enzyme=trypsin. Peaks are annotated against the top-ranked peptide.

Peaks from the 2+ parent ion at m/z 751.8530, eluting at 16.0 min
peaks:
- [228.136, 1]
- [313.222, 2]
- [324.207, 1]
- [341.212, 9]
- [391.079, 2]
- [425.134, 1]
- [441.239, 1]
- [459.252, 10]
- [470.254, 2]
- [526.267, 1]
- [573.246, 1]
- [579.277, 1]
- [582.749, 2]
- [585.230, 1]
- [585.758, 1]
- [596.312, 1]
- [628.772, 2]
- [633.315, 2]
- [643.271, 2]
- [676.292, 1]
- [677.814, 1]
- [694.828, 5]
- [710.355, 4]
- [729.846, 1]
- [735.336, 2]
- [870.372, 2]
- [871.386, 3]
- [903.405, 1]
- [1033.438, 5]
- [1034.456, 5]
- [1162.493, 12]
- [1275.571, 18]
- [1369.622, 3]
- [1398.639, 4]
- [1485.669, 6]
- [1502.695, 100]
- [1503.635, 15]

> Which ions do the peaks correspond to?
b2 at 228.14, a3 at 313.22, b3 at 341.21, y5-H2O at 441.24, y5 at 459.25, b4 at 470.25, y10-NH3++ at 573.25, y6-NH3 at 579.28, y6 at 596.31, b5 at 633.32, y12++ at 694.83, y7 at 710.36, y8 at 870.37, y9 at 1033.44, y10 at 1162.49, y11 at 1275.57, precursor at 1502.70

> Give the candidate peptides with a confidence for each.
{"NLLEYC[+57.0215]NHPGGTK": "secure, 99%"}

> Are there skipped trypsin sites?
Count: 0.

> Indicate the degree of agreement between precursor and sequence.
The theoretical value, m/z 751.8565, yields a relative error of -4.6 ppm.